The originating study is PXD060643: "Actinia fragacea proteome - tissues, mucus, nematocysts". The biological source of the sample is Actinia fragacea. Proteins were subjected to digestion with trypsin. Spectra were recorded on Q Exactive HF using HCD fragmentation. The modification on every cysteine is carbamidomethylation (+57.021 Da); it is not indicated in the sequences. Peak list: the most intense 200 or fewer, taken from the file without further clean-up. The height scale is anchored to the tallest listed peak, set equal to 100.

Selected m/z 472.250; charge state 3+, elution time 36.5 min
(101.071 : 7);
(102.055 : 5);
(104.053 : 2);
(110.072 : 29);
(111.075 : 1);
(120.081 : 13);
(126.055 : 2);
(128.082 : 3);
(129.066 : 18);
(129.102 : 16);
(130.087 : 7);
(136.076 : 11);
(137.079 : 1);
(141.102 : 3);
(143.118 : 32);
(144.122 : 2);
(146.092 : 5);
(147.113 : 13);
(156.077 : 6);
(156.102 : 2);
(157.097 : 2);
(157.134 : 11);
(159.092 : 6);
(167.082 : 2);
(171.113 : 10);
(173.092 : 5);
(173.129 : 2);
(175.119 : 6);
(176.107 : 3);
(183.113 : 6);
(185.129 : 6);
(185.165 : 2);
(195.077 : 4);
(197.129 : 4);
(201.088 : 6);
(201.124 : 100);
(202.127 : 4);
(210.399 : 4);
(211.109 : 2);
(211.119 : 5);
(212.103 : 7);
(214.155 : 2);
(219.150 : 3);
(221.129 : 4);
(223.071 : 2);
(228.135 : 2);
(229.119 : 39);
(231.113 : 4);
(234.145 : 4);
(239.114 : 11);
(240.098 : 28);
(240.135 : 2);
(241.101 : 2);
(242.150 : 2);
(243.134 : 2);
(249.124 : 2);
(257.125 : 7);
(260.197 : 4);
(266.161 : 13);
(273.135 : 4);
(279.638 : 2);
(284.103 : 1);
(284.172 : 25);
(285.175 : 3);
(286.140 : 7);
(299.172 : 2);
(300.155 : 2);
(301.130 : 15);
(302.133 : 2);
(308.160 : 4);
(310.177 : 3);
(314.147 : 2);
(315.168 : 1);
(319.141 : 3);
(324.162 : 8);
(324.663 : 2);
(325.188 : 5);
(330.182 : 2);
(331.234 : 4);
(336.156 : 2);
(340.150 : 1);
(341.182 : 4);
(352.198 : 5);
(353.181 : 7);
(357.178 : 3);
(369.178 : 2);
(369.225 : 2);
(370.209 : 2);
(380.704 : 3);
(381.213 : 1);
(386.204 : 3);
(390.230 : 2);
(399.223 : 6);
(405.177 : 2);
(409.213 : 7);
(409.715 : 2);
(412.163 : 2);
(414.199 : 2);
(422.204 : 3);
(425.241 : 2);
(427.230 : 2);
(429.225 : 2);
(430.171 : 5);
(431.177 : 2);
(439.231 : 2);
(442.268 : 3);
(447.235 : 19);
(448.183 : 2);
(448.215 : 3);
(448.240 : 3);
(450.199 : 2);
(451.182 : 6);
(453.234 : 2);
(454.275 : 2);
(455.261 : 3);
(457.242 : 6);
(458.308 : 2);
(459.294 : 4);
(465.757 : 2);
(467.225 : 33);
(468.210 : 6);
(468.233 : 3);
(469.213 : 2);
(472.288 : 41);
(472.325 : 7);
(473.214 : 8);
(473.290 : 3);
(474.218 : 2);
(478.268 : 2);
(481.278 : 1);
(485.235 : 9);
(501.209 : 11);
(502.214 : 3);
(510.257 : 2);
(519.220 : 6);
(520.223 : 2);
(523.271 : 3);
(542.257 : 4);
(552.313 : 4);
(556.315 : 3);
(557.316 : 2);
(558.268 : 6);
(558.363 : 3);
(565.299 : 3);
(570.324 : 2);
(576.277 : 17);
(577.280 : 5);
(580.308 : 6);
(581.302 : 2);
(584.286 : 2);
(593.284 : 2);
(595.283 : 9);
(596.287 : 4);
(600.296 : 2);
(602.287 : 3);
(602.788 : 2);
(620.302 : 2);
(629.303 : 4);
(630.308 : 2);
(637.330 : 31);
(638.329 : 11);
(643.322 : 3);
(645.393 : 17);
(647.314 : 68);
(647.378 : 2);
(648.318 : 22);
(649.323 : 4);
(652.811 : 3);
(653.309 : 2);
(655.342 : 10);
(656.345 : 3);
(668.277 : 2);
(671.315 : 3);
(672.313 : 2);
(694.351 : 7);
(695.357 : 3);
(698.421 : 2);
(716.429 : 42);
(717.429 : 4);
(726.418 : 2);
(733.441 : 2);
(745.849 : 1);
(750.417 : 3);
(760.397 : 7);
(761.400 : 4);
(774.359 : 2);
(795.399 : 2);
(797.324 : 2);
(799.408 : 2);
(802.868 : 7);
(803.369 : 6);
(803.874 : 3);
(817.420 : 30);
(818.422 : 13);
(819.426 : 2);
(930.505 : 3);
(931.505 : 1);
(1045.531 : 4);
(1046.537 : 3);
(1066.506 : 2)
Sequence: QQIDIGIAEYHK (prob. 0.99)
Modifications: none
Chemical formula: C63H99N17O20
Theoretical neutral mass: 1413.7252 Da
Matched intensity: 65%
Bonds covered: 10 of 11
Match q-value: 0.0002
From protein: Metalloendopeptidase (LOC116290089, A0A6P8HBG8)
Residues: 116-127
Order taken from the database: none
Matched peaks: 201.124 [internal ID-CO]; 647.314 [y5]; 229.119 [internal ID]; 467.225 [b4-H2O]; 143.118 [internal IG-CO]; 637.330 [b6-H2O]; 817.420 [y7]; 110.072 [Imm-H]; 240.098 [b2-NH3]; 284.172 [y2]; 648.318 [y5 13C]; 447.235 [y3]; 576.277 [y4]; 129.102 [y1-H2O]; 301.130 [internal YH]; 818.422 [y7 13C]; 147.113 [y1]; 266.161 [y2-H2O]; 501.209 [internal AEYH]; 239.114 [b2-H2O]; 136.076 [Imm-Y]; 157.134 [internal IA-CO]; 638.329 [b6-H2O 13C]; 171.113 [internal IG]; 655.342 [b6]; 485.235 [b4]; 324.162 [y5++]; 286.140 [internal DIG]; 101.071 [a1]; 257.125 [b2]; 353.181 [b3-NH3]; 130.087 [y1-NH3]; 409.213 [y7++]; 760.397 [y6]; 468.210 [b4-NH3]; 558.268 [y4-H2O]; 185.129 [internal IA]; 201.088 [internal AE]; 580.308 [b5-H2O]; 399.223 [internal IDIG]; 457.242 [y8-NH3++]; 352.198 [b3-H2O]; 430.171 [internal EYH]; 102.055 [Imm-E]; 173.092 [internal AE-CO]; 577.280 [y4 13C]; 629.303 [y5-H2O]; 202.127 [internal ID-CO 13C]; 273.135 [internal YH-CO]; 1045.531 [y9]; 761.400 [y6 13C]; 649.323 [y5 13C2]; 468.233 [b4-H2O 13C]; 448.240 [y3 13C]; 750.417 [b7-H2O]; 502.214 [internal AEYH 13C]; 656.345 [b6 13C]; 357.178 [internal QID]; 523.271 [y9++]; 380.704 [y6++]; 930.505 [y8]; 1046.537 [y9 13C]; 285.175 [y2 13C]; 429.225 [y3-H2O]; 412.163 [internal EYH-H2O]; 819.426 [y7 13C2]; 242.150 [internal QI]; 370.209 [b3]; 279.638 [y4-H2O++]; 469.213 [b4-NH3 13C]; 324.663 [y5++ 13C]; 241.101 [b2-NH3 13C]; 214.155 [internal QI-CO]; 409.715 [y7++ 13C]; 465.757 [y8++]; 431.177 [internal EYH 13C]; 144.122 [internal IG-CO 13C]; 302.133 [internal YH 13C]; 630.308 [y5-H2O 13C]; 799.408 [y7-H2O]; 137.079 [Imm-Y 13C]; 931.505 [y8 13C]; 111.075 [Imm-H 13C]